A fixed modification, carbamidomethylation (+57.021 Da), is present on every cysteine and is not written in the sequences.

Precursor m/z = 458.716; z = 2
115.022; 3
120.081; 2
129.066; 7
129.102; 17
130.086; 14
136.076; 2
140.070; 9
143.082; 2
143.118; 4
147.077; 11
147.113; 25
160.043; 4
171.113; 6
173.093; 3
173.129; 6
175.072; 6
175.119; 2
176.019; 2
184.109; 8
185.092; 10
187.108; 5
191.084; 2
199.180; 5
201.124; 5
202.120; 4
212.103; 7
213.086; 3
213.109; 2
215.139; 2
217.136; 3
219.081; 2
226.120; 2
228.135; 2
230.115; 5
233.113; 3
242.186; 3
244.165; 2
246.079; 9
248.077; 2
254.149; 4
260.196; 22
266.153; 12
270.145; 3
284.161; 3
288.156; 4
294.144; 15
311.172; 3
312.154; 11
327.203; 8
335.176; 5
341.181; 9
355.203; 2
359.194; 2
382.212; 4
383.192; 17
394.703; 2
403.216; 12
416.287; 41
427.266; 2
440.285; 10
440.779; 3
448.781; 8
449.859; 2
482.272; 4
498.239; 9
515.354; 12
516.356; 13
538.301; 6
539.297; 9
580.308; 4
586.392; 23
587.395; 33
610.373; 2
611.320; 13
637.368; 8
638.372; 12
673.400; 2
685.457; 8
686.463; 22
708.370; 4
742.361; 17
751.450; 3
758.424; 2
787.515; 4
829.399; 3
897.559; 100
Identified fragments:
y1 +K	147.113
y3 +GM	335.176
y4 +Y	498.239
y5 +L	611.320
y6 +M	742.361
y7 +S	829.399
b2 +SS	175.072
y1-18	129.102
y1-17	130.086
a2	147.077
imm. Y	136.076
Hits:
1) SSMLYGMK (prob. 0.90)
Theoretical neutral mass: 915.4194 Da
Share of listed intensity explained: 17%
Cleavages seen: 6 of 7
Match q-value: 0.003
From protein: Helicase MOV-10 (MOV10, Q9HCE1)

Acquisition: The specimen is from Homo sapiens. The study asks how the ubiquitin ligase adaptor SPOP modifies ZMYND8 in clear cell renal cell carcinoma and drives mTOR inhibitor resistance. For this dataset, tagged ZMYND8 was co-expressed with ubiquitin and SPOP in 293T cells and immunopurified (anti-HA or anti-Flag) to map ubiquitination sites. Sample details: strain: HEK293T; material: cell lysate immunoprecipitate; genotype: overexpression of tagged ZMYND8, ubiquitin and SPOP. Digestion enzyme: trypsin. MS/MS acquired on LTQ Orbitrap Elite. Peaks come from MaxQuant's processed lists, in which most multiply charged fragments are given as 1+.